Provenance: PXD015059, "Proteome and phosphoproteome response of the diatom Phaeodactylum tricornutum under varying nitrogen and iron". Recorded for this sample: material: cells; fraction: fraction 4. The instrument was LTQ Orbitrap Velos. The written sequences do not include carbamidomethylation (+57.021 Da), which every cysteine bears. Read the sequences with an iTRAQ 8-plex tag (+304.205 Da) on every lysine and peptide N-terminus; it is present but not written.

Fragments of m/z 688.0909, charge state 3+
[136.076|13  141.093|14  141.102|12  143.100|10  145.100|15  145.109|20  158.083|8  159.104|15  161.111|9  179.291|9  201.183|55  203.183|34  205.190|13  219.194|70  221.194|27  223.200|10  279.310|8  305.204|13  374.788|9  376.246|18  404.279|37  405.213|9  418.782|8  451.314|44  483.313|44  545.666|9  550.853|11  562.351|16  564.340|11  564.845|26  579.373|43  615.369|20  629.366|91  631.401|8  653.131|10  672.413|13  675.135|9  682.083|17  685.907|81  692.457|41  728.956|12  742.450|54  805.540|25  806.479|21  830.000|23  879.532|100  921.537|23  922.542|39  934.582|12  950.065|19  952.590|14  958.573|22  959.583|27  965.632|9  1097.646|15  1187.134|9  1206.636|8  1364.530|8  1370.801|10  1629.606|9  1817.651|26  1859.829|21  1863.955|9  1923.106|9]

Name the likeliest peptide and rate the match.
1) VKEYELLQK (confidence 99%)

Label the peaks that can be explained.
136.076 = imm Y, 404.279 = b1, 451.314 = y1, 483.313 = b3^2, 562.351 = y2-17, 564.845 = b4^2, 579.373 = y2, 629.366 = b5^2, 682.083 = prec-18^3, 685.907 = b6^2, 692.457 = y3, 742.450 = b7^2, 805.540 = y4, 806.479 = b8^2, 830.000 = y8^2, 934.582 = y5, 1097.646 = y6, 1370.801 = b6

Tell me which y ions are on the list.
y1, y2, y3, y4, y5, y6 and y8.